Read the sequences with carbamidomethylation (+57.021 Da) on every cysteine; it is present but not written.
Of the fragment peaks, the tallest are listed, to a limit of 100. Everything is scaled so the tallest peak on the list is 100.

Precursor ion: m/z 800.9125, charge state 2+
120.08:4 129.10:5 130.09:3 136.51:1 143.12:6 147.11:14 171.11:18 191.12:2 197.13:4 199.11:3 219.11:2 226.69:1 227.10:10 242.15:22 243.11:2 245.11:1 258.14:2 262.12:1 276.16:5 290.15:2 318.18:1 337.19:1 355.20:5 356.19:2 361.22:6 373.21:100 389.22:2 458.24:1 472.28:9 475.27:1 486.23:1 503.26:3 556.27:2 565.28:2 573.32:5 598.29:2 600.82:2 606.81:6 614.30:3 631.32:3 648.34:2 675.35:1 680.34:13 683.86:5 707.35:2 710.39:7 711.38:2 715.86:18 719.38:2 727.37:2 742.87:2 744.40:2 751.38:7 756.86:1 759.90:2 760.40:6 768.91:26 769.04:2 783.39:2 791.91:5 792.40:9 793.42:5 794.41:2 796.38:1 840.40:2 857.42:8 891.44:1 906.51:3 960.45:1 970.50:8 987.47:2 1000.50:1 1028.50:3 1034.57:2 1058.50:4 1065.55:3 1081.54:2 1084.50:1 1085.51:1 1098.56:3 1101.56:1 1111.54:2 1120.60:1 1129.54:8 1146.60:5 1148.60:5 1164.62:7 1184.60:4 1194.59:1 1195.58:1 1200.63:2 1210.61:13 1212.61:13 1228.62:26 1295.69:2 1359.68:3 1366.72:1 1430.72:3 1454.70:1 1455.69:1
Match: VAAFNQIM(ox)HTVPEK
Certainty: 99%
Modifications: oxidation on M8
Calculated monoisotopic mass: 1599.8079 Da
Precursor mass error: +1.6 ppm
Matched intensity: 91%
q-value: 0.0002
Measured neutral mass: 1599.810 Da
Stretches of unproven order: none
Marked peaks: 147.11 (y1); 276.16 (y2); 373.21 (y3); 472.28 (y4); 573.32 (y5); 710.39 (y6); 857.42 (y7); 970.50 (y8); 1098.56 (y9); 1212.61 (y10); 606.81 (y10++); 1359.68 (y11); 680.34 (y11++); 1430.72 (y12); 715.86 (y12++); 751.38 (y13++); 171.11 (b2); 242.15 (b3); 389.22 (b4); 503.26 (b5); 631.32 (b6); 744.40 (b7); 891.44 (b8); 1028.50 (b9); 1129.54 (b10); 565.28 (b10++); 1228.62 (b11); 1454.70 (b13); 129.10 (y1-H2O); 130.09 (y1-NH3); 258.14 (y2-H2O); 355.20 (y3-H2O); 793.42 (y7-CH4SO); 840.40 (y7-NH3); 906.51 (y8-CH4SO); 1034.57 (y9-CH4SO); 1081.54 (y9-NH3); 1148.60 (y10-CH4SO); 1194.59 (y10-H2O); 1195.58 (y10-NH3); 598.29 (y10-NH3++); 648.34 (y11-CH4SO++); 1366.72 (y12-CH4SO); 683.86 (y12-CH4SO++); 707.35 (y12-NH3++); 719.38 (y13-CH4SO++); 742.87 (y13-NH3++); 486.23 (b5-NH3); 614.30 (b6-NH3); 727.37 (b7-NH3); 1065.55 (b10-CH4SO); 1111.54 (b10-H2O); 556.27 (b10-H2O++); 1164.62 (b11-CH4SO); 1210.61 (b11-H2O); 143.12 (a2); 361.22 (a4); 475.27 (a5); 1000.50 (a9); 1200.63 (a11); 768.91 (precursor-CH4SO++); 791.91 (precursor-H2O++); 792.40 (precursor-NH3++); 191.12 (internal AF-CO); 197.13 (internal VP); 199.11 (internal PE-CO); 219.11 (internal AF); 227.10 (internal PE); 243.11 (internal NQ); 262.12 (internal FN); 290.15 (internal AAF); 356.19 (internal NQI); 120.08 (Imm-F)

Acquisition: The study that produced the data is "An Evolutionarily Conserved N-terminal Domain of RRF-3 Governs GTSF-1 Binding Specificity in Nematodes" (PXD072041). Organisms in this study: Caenorhabditis briggsae and Pristionchus pacificus. The sample: material: whole animals (gravid adults); genotype: wild type; treatment: IgG control (rabbit IgG); time: adult; extract: immunoprecipitation. Peptides were generated by digestion with trypsin. Acquisition: HCD on Q Exactive Plus.